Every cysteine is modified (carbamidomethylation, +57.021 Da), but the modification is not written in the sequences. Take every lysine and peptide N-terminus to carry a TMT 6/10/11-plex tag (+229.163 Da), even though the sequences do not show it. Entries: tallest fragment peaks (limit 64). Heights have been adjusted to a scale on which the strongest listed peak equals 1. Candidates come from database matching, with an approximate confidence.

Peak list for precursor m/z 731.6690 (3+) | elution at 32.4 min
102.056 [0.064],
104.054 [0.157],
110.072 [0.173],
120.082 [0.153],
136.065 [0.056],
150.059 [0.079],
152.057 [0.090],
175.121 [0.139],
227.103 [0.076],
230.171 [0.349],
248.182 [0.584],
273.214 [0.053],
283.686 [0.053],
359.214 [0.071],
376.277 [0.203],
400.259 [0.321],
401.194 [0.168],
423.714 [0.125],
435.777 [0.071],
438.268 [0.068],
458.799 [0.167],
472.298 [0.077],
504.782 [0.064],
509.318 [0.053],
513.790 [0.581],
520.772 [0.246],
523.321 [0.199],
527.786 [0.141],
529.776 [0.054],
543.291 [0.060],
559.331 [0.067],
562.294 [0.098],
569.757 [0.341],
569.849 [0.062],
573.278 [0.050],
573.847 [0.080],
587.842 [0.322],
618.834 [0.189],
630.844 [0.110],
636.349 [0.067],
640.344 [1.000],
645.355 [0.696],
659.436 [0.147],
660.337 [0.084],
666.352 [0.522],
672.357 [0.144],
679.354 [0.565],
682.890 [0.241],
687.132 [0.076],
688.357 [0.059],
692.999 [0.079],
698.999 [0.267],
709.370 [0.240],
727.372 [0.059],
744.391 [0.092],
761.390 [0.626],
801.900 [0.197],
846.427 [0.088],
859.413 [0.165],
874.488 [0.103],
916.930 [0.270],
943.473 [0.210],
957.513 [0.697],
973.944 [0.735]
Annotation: 640.34 is y6+, 957.51 is b7-H3PO4+, 761.39 is b5+, 230.17 is intact tag, 569.76 is y10++, 520.77 is y10-H3PO4++, 709.37 is y7-H3PO4+, 943.47 is y9-H3PO4+, 110.07 is imm(H), 175.12 is y1+, 423.71 is y8-H3PO4++, 846.43 is y8-H3PO4+, 472.30 is b2+, 559.33 is b3+, 102.06 is imm(E), 543.29 is y5+
Candidate peptides:
  LESSDLT[Phospho]PPHS[Phospho]PPPSSR | very high, 99%
PTMs: phosphorylation on T7 and phosphorylation on S11
Chemical formula: C85[13C]4H144N23[15N]O36P2
Theoretical neutral mass: 2191.9755 Da
Explained intensity: 33%
Bonds covered: 7 of 16
Protein's organism: Homo sapiens

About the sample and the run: The biological source of the sample is Homo sapiens. The sample: strain: NCI-H1155; material: cells; health: lung cancer cell line; dose: 1 µM; time: 3 h; extract: IMAC phosphopeptide enrichment; tmt channels: DMSO vehicle, foretinib, cabozantinib (duplicates each). The sample was digested using trypsin. Data were collected on Q Exactive.